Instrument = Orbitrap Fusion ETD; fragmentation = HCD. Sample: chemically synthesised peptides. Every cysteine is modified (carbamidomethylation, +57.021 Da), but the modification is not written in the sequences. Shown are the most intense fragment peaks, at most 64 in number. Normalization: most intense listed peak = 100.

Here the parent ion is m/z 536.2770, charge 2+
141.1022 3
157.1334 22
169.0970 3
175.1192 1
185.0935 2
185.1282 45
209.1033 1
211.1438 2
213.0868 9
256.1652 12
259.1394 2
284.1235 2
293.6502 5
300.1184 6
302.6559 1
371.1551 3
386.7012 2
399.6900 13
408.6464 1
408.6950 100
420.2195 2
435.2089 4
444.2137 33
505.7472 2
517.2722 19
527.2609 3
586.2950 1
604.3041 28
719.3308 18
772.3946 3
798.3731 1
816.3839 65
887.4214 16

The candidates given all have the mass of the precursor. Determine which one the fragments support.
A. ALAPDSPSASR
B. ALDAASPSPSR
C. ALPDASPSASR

Answer: A (ALAPDSPSASR). A count of matched b and y ions gives 13 for A, 6 for B and 9 for C.

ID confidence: secure
Explained peaks: 175.1192 y(1) +R, 420.2195 y(4) +SAS, 517.2722 y(5) +P, 259.1394 y(5)++, 604.3041 y(6) +S, 302.6559 y(6)++, 719.3308 y(7) +D, 816.3839 y(8) +P, 408.6950 y(8)++, 887.4214 y(9) +A, 444.2137 y(9)++, 185.1282 b(2) +AL, 256.1652 b(3) +A, 586.2950 y(6)-H2O, 293.6502 y(6)-H2O++, 798.3731 y(8)-H2O, 399.6900 y(8)-H2O++, 435.2089 y(9)-H2O++, 157.1334 a(2), 141.1022 internal AP-CO, 169.0970 internal AP, 185.0935 internal SP, 213.0868 internal PD, 284.1235 internal APD, 300.1184 internal PDS, 371.1551 internal APDS